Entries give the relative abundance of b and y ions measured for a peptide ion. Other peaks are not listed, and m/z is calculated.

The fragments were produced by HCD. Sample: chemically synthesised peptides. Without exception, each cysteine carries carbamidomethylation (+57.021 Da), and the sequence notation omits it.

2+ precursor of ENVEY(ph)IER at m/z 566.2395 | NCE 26
[175.119, 13] (y1+),[244.093, 29] (b2+),[304.162, 15] (y2+),[343.161, 7] (b3+),[395.163, 8] (y5++),[417.246, 27] (y3+),
[444.697, 35] (y6++),[501.718, 3] (y7++),[660.275, 73] (y4+),[715.233, 1] (b5+),[789.318, 100] (y5+),[888.386, 44] (y6+),
[1002.429, 2] (y7+)

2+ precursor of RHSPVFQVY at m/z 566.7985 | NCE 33
[182.081, 36] (y1+),[239.630, 3] (b4++),[281.150, 20] (y2+),[289.164, 33] (b5++),[294.167, 13] (b2+),[362.698, 29] (b6++),
[381.199, 18] (b3+),[409.208, 2] (y3+),[426.727, 64] (b7++),[476.262, 7] (b8++),[478.252, 2] (b4+),[577.320, 100] (b5+),
[724.389, 81] (b6+),[852.448, 83] (b7+),[951.516, 8] (b8+)

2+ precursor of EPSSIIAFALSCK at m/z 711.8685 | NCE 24
[147.113, 2] (y1+),[307.143, 6] (y2+),[394.175, 22] (y3+),[401.167, 2] (b4+),[507.260, 13] (y4+),[514.251, 7] (b5+),
[578.297, 23] (y5+),[627.335, 4] (b6+),[647.347, 7] (y12++),[698.372, 3] (b7+),[725.365, 41] (y6+),[796.402, 86] (y7+),
[909.486, 100] (y8+),[916.477, 2] (b9+),[1022.570, 15] (y9+),[1109.602, 6] (y10+),[1196.634, 8] (y11+)

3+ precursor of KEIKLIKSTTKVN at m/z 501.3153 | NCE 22
[133.061, 32] (y1+),[232.129, 14] (y2+),[258.145, 4] (b2+),[325.179, 3] (y6++),[360.224, 3] (y3+),[363.250, 8] (b6++),
[371.229, 4] (b3+),[389.227, 25] (y7++),[427.297, 100] (b7++),[445.769, 4] (y8++),[461.272, 5] (y4+),[470.813, 17] (b8++),
[502.311, 18] (y9++),[521.337, 8] (b9++),[562.320, 10] (y5+),[566.358, 4] (y10++),[571.861, 5] (b10++),[612.408, 4] (b5+),
[622.900, 27] (y11++),[635.908, 23] (b11++),[649.352, 39] (y6+),[685.443, 32] (b12++),[687.422, 74] (y12++),[725.492, 10] (b6+),
[777.446, 5] (y7+)

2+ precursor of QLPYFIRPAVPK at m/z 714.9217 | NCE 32
[147.113, 11] (y1+),[242.150, 16] (b2+),[244.166, 67] (y2+),[339.203, 3] (b3+),[502.266, 1] (b4+),[511.324, 3] (y5+),
[545.824, 2] (y9++),[594.350, 54] (y10++),[641.869, 1] (b11++),[650.892, 2] (y11++),[667.425, 6] (y6+),[780.509, 9] (y7+),
[927.577, 17] (y8+),[1086.609, 1] (b9+),[1090.641, 11] (y9+),[1185.678, 13] (b10+),[1187.693, 100] (y10+)

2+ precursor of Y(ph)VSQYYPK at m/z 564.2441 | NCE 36
[147.113, 16] (y1+),[244.166, 100] (y2+),[343.105, 13] (b2+),[407.229, 26] (y3+),[430.137, 4] (b3+),[558.196, 1] (b4+),
[570.292, 12] (y4+),[698.351, 4] (y5+),[721.259, 2] (b5+),[785.383, 48] (y6+),[884.451, 3] (y7+)

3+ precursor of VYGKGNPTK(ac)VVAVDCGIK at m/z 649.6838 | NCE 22
[147.113, 7] (y1+),[263.139, 7] (b2+),[317.218, 1] (y3+),[409.214, 6] (b8++),[431.229, 15] (y8++),[448.255, 3] (b4+),
[477.249, 5] (y4+),[480.763, 7] (y9++),[494.267, 62] (b9++),[543.801, 91] (b10++),[565.816, 8] (y10++),[592.276, 18] (y5+),
[593.335, 49] (b11++),[619.320, 11] (b6+),[628.854, 33] (b12++),[664.866, 11] (y12++),[678.388, 6] (b13++),[691.344, 46] (y6+),
[762.381, 100] (y7+),[817.420, 9] (b8+),[842.956, 39] (y16++),[861.450, 76] (y8+),[900.969, 7] (b17++),[924.488, 13] (y17++),
[960.518, 47] (y9+),[987.526, 20] (b9+),[1086.594, 20] (b10+),[1130.624, 9] (y10+)

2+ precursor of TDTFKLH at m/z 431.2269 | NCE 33
[156.077, 100] (y1+),[217.082, 59] (b2+),[269.161, 48] (y2+),[272.666, 4] (y4++),[318.130, 8] (b3+),[323.190, 18] (y5++),
[380.703, 12] (y6++),[397.256, 35] (y3+),[544.324, 35] (y4+),[645.372, 40] (y5+),[706.377, 4] (b6+),[760.399, 15] (y6+)